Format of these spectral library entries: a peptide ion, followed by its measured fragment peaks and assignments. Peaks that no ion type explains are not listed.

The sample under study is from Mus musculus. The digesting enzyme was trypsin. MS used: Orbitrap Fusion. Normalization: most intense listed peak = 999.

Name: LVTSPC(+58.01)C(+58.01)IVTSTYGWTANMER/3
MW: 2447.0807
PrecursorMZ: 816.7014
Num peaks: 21
159.092 205 imm W
175.120 104 y1
185.166 254 a2
213.161 202 b2
383.229 74 b4-H2O
549.250 161 y4
620.288 300 y5
632.246 95 int(PC(+58.01)C(+58.01)IV)
641.295 73 b6-H2O
721.337 439 y6
802.318 120 b7-H2O
820.322 96 b7
907.418 429 y7
915.408 96 b8-H2O
933.411 102 b8
947.423 74 y8-NH3
964.439 999 y8
1032.488 110 b9
1127.505 292 y9
1228.551 146 y10
1416.639 104 y12
Conf.: 0.99

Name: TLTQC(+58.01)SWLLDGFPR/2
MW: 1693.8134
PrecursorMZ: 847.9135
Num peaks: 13
187.145 611 a2
215.139 396 b2
272.172 372 y2
419.243 242 y3
476.268 709 y4
591.293 550 y5
704.383 600 y6
817.459 739 y7
1003.545 560 y8
1090.575 566 y9
1251.591 999 y10
1379.648 349 y11
1480.704 383 y12
Conf.: 0.99

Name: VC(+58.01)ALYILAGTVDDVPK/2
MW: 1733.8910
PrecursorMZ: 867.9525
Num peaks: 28
147.114 126 y1
226.155 131 y2-H2O
233.060 183 int(C(+58.01)A)
233.097 138 a2
244.167 728 y2
249.161 75 int(LY-CO)
261.093 308 b2
277.156 105 int(LY)
332.130 773 b3
343.238 164 y3
346.146 319 int(C(+58.01)AL)
348.195 103 int(ALY)
417.221 215 a4
445.215 313 b4
458.264 207 y4
461.277 90 int(ALYI)
509.212 383 int(C(+58.01)ALY)
573.295 115 y5
608.280 237 b5
721.369 275 b6
773.417 93 y7
830.433 952 y8
901.472 999 y9
1014.555 980 y10
1127.639 585 y11
1290.701 479 y12
1291.713 498 y12 13C
1474.831 94 y14
Conf.: 0.99